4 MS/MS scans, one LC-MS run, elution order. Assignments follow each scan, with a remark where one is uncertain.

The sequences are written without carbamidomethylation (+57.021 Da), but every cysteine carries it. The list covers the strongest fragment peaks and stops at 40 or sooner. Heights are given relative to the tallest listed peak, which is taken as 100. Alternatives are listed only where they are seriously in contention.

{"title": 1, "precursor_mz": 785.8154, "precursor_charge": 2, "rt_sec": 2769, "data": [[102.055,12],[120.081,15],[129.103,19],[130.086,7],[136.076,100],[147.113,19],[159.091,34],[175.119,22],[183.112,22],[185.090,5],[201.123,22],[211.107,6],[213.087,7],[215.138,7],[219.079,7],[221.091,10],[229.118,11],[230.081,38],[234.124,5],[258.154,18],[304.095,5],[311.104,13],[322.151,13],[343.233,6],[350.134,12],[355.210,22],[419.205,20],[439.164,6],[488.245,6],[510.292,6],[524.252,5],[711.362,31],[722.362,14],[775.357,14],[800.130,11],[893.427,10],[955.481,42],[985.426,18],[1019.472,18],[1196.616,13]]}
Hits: {"DGYWNCPCVPM[+15.9949]R": 0.60}
Labelled peaks:
- Imm-Y, 136.076
- Imm-W, 159.091
- y1, 175.119
- y2-CH4SO, 258.154
- y2, 322.151
- y3-CH4SO, 355.210
- y3, 419.205
- y6-CH4SO, 711.362
- y6, 775.357

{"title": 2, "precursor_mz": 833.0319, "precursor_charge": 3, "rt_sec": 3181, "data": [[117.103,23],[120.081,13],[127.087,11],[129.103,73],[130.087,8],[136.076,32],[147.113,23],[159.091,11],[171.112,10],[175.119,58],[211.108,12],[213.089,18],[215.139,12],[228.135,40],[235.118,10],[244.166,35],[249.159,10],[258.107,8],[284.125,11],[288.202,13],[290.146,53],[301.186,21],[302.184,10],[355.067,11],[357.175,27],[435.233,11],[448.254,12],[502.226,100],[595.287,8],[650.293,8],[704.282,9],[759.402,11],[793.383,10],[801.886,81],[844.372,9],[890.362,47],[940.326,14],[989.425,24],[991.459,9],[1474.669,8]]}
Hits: {"VQEVPHEGPM[+15.9949]CDLVWSDPDDR": 0.90}
Elemental formula: C105H157N29O38S2; Bond coverage: 8 of 20; Order taken from the database: V1-Q2, V4-L13, S16-D17, P18-D19
Labelled peaks:
- Imm-W, 159.091
- y1, 175.119
- b2-NH3, 211.108
- internal-DP, 213.089
- b2, 228.135
- internal-PH, 235.118
- internal-QE, 258.107
- internal-EGP, 284.125
- y2, 290.146
- b3, 357.175
- y4, 502.226
- y6, 704.282
- y7, 890.362
- y8, 989.425

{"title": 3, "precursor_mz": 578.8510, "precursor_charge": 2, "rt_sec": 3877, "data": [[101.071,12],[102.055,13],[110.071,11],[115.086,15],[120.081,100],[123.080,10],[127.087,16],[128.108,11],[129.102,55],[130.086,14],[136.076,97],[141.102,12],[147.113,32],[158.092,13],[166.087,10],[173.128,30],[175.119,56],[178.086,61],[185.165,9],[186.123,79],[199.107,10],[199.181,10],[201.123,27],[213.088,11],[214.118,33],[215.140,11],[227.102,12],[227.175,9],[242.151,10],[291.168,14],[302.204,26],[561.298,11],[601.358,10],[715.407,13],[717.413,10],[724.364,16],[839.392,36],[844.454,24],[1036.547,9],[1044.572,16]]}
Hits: {"NVLIQESLLK": 0.50}
Labelled peaks:
- Imm-Q, 101.071
- Imm-E, 102.055
- y1-H2O, 129.102
- y1-NH3, 130.086
- y1, 147.113
- a2, 186.123
- b2, 214.118
- y6, 717.413

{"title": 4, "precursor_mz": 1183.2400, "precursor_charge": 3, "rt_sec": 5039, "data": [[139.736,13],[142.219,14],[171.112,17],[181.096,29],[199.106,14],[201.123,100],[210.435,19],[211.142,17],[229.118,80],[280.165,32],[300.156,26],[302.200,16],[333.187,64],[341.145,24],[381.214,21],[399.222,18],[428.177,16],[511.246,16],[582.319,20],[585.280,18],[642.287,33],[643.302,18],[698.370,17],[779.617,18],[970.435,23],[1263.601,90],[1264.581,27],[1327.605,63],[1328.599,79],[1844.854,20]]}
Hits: {"DIAPTVTWGTSPQDVAPITGNVPM[+15.9949]IQAEGHDASR": 0.60}
Labelled peaks:
- internal-VA, 171.112
- internal-PT-H2O, 181.096
- internal-PT, 199.106
- a2, 201.123
- internal-PI, 211.142
- b2, 229.118
- b3, 300.156
- y3, 333.187
- internal-PQD, 341.145
- internal-PTVT, 399.222
- internal-SPQD, 428.177
- internal-PQDVA, 511.246
- y5, 585.280
- y6, 642.287
- b7, 698.370
- y9, 970.435
- y12-CH4SO, 1263.601
- y12, 1327.605
- y12 isotope, 1328.599

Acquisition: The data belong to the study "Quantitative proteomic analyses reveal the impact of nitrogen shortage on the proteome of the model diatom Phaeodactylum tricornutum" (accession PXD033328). This sample is of Phaeodactylum tricornutum origin. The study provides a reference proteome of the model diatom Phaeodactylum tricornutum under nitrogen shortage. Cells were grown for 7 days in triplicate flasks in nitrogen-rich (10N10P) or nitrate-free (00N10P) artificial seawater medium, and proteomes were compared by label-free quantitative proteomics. 20 µg protein stacked in NuPAGE gel, in-gel trypsin digestion, tip-based strong cation exchange into 4 fractions, C18 desalting; nanoLC (Reprosil C18, 140 min gradient) on Q Exactive HF, data-dependent MS/MS. The digestion used trypsin. Fragmentation by HCD; spectra measured on Q Exactive HF.